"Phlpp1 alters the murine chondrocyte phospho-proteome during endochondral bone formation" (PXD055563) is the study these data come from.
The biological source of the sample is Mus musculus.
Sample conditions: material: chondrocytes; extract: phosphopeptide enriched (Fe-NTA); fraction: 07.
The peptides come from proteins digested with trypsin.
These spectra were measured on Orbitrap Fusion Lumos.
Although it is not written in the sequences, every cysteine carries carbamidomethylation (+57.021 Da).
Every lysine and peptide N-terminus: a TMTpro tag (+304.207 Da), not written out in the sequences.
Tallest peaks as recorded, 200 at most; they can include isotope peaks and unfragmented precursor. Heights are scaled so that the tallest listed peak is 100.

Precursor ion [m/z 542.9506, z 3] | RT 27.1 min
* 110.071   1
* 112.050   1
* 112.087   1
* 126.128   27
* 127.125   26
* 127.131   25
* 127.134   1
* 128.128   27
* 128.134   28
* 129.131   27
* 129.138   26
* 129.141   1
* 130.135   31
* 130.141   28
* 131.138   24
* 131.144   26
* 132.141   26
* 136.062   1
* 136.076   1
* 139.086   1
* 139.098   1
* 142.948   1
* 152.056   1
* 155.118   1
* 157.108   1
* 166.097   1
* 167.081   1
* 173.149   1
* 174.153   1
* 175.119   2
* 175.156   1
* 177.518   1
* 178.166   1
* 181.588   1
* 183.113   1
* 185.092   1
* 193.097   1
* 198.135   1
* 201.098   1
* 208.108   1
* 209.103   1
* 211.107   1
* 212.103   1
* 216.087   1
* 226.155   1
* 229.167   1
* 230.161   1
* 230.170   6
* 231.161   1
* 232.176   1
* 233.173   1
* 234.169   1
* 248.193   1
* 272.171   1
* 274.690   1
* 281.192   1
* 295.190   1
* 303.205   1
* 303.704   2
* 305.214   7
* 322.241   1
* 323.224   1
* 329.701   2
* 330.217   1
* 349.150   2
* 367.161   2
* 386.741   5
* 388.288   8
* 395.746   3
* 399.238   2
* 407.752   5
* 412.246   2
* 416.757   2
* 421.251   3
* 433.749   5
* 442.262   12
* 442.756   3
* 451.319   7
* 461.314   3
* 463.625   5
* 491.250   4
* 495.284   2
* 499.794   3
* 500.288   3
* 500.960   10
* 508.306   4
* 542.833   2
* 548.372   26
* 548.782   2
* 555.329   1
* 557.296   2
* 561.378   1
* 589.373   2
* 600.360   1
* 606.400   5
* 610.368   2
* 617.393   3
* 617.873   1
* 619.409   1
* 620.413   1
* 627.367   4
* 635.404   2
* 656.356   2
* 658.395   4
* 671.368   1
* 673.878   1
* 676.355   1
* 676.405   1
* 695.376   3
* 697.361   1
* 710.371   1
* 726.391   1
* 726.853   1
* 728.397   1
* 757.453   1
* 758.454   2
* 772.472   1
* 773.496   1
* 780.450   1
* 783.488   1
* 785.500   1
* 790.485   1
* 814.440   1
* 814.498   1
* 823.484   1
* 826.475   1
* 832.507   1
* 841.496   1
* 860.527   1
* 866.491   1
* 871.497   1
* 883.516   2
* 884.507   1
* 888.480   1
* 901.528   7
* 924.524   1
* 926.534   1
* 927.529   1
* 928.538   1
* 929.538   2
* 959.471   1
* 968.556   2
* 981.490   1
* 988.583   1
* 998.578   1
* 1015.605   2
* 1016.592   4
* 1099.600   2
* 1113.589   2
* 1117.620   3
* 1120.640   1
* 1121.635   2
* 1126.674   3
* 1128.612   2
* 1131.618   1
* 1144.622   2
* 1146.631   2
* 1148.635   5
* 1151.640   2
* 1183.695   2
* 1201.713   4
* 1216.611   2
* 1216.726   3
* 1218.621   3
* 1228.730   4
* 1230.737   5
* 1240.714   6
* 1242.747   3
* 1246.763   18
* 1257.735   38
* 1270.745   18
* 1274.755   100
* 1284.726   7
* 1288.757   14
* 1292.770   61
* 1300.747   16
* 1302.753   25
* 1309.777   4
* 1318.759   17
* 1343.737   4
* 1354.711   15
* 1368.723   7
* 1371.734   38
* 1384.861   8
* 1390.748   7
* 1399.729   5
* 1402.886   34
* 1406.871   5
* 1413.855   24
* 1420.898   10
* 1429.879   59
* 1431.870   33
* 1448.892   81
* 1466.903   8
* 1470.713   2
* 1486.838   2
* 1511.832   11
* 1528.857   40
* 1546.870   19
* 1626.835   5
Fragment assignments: 451.319 y_1+; 548.372 y_2+; 274.690 y_2++; 461.314 b_1+; 231.161 b_1++; 589.373 b_2+; 295.190 b_2++; 617.393 y_3-H3PO4+; 697.361 y_3-H2O+; 773.496 y_4-H3PO4+; 658.395 b_3-H3PO4+; 329.701 b_3-H3PO4++; 814.498 b_4-H3PO4+; 407.752 b_4-H3PO4++; 981.490 b_5-H3PO4+; 491.250 b_5-H3PO4++; 561.378 a_2+; 1626.835 precursor+; 112.087 imm(R-NH3); 305.214 intact tag; 126.128 tag reporter; 127.125 tag reporter; 127.131 tag reporter; 127.134 tag reporter; 128.128 tag reporter; 128.134 tag reporter; 129.131 tag reporter; 129.138 tag reporter; 129.141 tag reporter; 130.135 tag reporter; 130.141 tag reporter; 131.138 tag reporter; 131.144 tag reporter; 132.141 tag reporter
Best match: RQS(+79.97)RS(+79.97)PK
How sure: fairly confident
Mass error: -0.1 ppm | Bonds covered: 4 of 6 | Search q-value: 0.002 | Precursor neutral mass: 1625.830 Da | Order not shown by the fragments: S3-S5